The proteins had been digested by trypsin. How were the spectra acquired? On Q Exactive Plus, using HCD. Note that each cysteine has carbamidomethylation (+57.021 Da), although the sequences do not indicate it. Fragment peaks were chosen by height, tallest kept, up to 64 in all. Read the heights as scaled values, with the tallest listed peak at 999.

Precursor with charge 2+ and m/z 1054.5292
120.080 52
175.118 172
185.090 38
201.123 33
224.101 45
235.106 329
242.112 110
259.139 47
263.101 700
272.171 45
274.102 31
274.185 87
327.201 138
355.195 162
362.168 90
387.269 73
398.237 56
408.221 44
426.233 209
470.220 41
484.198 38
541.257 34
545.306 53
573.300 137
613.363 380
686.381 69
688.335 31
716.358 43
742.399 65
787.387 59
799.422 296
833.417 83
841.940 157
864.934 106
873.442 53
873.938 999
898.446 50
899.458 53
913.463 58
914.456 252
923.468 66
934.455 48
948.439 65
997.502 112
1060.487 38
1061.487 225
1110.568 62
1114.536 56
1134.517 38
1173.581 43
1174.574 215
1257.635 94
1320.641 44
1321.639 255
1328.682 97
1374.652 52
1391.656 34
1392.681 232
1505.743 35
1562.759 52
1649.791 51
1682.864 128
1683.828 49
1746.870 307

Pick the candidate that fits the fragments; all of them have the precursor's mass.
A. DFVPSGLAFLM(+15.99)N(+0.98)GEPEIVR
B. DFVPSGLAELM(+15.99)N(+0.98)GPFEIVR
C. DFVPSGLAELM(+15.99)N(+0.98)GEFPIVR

Option A, DFVPSGLAFLM(+15.99)N(+0.98)GEPEIVR.

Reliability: 0.90
Matched peaks: 175.118 (y1), 274.185 (y2), 387.269 (y3), 613.363 (y5), 742.399 (y6), 799.422 (y7), 914.456 (y8), 1061.487 (y9), 1174.574 (y10), 1321.639 (y11), 1392.681 (y12), 1505.743 (y13), 1562.759 (y14), 1649.791 (y15), 1746.870 (y16), 873.938 (y16(2+)), 923.468 (y17(2+)), 263.101 (b2), 362.168 (b3), 716.358 (b7), 787.387 (b8), 934.455 (b9), 1110.568 (y10-CH4SO), 1257.635 (y11-CH4SO), 1328.682 (y12-CH4SO), 1374.652 (y12-H2O), 688.335 (y12-NH3(2+)), 1682.864 (y16-CH4SO), 841.940 (y16-CH4SO(2+)), 864.934 (y16-H2O(2+)), 235.106 (a2), 185.090 (int(PS)), 224.101 (int(PSG-H2O)), 242.112 (int(PSG)), 355.195 (int(PSGL)), 426.233 (int(PSGLA)), 573.300 (int(PSGLAF)), 120.080 (imm F)